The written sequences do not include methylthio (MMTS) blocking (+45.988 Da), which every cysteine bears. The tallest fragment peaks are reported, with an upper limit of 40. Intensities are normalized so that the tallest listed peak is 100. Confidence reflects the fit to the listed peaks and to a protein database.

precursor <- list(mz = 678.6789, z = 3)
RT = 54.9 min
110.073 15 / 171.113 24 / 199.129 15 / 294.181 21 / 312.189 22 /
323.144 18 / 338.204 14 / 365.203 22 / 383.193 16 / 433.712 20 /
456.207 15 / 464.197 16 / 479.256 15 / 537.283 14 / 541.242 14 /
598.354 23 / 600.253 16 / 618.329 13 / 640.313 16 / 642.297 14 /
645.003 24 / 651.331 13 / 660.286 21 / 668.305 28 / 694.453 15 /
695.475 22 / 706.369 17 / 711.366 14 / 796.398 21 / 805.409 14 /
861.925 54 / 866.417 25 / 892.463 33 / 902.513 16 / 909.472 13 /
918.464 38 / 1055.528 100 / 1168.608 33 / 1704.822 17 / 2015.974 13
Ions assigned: 110.073 Imm-H, 171.113 a2, 294.181 y2, 312.189 b3, 323.144 internal ANH, 433.712 b8^2, 479.256 y4, 796.398 y13^2, 861.925 y14^2, 866.417 b8, 892.463 y7, 909.472 y15-H2O^2, 918.464 y15^2, 1055.528 y8, 1168.608 y9, 1704.822 y14-H2O
Ranking:
  TPIMTANHIYWNLNAFK	very high
Modified residues: none | Formula: C95H140N24O24S | Share of listed intensity explained: 54%

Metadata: enzyme=trypsin. Data acquired on TripleTOF 5600.